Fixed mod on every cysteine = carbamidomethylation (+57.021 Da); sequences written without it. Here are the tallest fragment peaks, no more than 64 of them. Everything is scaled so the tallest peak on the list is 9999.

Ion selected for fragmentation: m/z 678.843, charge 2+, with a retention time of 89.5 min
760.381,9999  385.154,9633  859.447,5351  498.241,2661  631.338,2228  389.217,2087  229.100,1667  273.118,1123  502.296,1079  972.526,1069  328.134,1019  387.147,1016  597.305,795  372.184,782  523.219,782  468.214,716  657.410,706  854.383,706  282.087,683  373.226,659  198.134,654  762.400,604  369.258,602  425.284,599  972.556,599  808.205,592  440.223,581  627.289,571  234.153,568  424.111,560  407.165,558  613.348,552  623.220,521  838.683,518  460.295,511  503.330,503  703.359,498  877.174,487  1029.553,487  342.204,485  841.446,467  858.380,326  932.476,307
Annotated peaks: 389.217 [y3 +VDR], 502.296 [y4 +I], 631.338 [y5 +E], 760.381 [y6 +E], 859.447 [y7 +V], 972.526 [y8 +L], 385.154 [b3 +CLQ(-17.03)], 498.241 [b4 +L], 597.305 [b5 +V], 273.118 [y2-NH3], 372.184 [y3-NH3], 841.446 [y7-H2O], 342.204 [int(LVE)]
Suggested sequence: CLQ(-17.03)LVEEIVDR (likely)
Neutral mass: 1355.671 Da

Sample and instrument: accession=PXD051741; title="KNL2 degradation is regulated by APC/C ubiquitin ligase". Taxon: Arabidopsis thaliana. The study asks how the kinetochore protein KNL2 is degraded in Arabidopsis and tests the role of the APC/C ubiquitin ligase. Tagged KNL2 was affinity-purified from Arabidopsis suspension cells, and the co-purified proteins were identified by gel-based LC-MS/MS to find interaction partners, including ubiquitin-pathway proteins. Recorded for this sample: extract: IgG bead affinity purification, in-gel tryptic digest. Digestion of the proteins employed trypsin. The instrument was maXis.